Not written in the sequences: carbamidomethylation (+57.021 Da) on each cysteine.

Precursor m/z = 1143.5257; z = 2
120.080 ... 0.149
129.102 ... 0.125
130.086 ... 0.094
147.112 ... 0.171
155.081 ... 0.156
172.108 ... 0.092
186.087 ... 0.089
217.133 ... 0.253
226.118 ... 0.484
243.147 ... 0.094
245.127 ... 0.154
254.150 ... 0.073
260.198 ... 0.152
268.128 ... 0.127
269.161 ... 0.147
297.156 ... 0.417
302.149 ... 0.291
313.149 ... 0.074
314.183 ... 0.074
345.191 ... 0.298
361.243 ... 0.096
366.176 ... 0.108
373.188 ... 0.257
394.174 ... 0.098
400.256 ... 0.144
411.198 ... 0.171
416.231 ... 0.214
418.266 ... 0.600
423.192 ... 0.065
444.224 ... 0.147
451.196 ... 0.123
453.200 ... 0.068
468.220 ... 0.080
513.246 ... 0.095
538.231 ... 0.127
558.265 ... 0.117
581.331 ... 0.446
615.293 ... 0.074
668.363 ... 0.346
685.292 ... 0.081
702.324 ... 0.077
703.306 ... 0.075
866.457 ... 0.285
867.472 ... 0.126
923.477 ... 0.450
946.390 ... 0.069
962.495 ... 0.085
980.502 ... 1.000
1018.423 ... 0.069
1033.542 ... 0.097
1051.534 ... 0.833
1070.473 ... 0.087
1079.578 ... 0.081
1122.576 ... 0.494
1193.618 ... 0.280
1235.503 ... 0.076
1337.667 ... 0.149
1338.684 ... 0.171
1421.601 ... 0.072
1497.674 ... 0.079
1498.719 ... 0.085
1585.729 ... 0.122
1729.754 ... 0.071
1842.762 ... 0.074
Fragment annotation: imm F (120.08), y1-H2O (129.10), y1-NH3 (130.09), y1 (147.11), internal PG (155.08), internal AN (186.09), a2 (217.13), internal PGA (226.12), b2 (245.13), y2 (260.20), internal PGAA (297.16), b3 (302.15), internal GGPT (313.15), a4 (345.19), y3 (361.24), b4 (373.19), y4-H2O (400.26), internal PGAAN (411.20), a5 (416.23), y4 (418.27), b5 (444.22), internal PGAANG (468.22), b6 (558.27), y5 (581.33), b7 (615.29), y6 (668.36), b8-NH3 (685.29), b8 (702.32), y8 (866.46), y9 (923.48), y10-H2O (962.50), y10 (980.50), y11-H2O (1033.54), y11 (1051.53), y12 (1122.58), y13 (1193.62), b14 (1235.50), y15 (1337.67), y16 (1497.67)
Match: FPGAANGSSCGSAAAGGPTSYGTLK [99%]
Modified residues: only the fixed ones
Chemical formula: C96H148N28O35S
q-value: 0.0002

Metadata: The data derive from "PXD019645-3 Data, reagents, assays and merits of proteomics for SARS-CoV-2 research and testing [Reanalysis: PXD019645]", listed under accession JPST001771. The study provides deep proteomes of cell line models used in SARS-CoV-2 research (Calu-3, Caco-2, ACE2-transfected A549, Vero E6) and follows proteome changes upon SARS-CoV-2 infection of Vero E6 cells. It also builds spectral libraries for DIA and PRM assays of viral proteins. Conditions of this sample: material: cells. enzyme=trypsin. For these measurements the instrument was Orbitrap Fusion Lumos.